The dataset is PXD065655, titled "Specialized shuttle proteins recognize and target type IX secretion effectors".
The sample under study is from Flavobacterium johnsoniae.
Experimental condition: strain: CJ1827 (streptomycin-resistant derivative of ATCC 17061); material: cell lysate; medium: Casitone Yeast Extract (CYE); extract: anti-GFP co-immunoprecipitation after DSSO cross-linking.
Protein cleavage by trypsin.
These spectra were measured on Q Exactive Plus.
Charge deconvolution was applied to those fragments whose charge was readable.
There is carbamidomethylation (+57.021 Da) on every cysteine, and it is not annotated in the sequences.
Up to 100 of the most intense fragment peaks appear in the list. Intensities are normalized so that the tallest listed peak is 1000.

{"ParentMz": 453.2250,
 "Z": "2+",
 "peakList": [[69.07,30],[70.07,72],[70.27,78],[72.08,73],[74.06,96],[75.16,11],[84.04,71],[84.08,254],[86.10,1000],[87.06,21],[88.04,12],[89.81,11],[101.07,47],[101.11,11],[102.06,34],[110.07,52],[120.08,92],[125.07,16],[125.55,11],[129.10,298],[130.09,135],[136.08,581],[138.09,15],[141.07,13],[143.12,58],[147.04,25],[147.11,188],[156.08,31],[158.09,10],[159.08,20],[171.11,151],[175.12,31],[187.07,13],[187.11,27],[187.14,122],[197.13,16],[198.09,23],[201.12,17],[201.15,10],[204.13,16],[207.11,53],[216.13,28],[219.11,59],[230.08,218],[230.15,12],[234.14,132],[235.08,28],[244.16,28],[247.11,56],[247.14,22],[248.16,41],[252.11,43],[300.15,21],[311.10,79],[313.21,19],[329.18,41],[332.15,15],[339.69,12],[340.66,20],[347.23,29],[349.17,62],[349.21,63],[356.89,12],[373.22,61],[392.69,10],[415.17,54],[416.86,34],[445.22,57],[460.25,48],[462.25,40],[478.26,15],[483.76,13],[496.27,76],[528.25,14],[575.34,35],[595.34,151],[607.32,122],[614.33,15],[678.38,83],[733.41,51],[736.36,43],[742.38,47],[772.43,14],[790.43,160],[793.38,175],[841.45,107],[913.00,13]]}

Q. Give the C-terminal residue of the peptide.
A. Lysine [K].

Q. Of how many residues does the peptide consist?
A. Length: 7 residues.

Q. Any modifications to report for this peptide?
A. Yes, as follows: oxidation on M2.

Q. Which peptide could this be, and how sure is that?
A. YM(ox)VFTTK
Conf.: confident, 99%

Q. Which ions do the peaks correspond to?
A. 147.11 y1 | 248.16 y2 | 349.21 y3 | 496.27 y4 | 595.34 y5 | 742.38 y6 | 311.10 b2 | 129.10 y1-H2O | 130.09 y1-NH3 | 230.15 y2-H2O | 478.26 y4-H2O | 678.38 y6-CH4SO | 247.11 b2-CH4SO | 72.08 Imm-V | 74.06 Imm-T | 84.08 Imm-K-NH3 | 101.11 Imm-K | 120.08 Imm-F | 136.08 Imm-Y

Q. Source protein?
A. alpha-L-fucosidase (BKM63_11305, A0A1J7C937), residues 121 to 127.

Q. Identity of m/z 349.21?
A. Peak at m/z 349.21, assigned y3: the last 3 residues (TTK), charge 1+.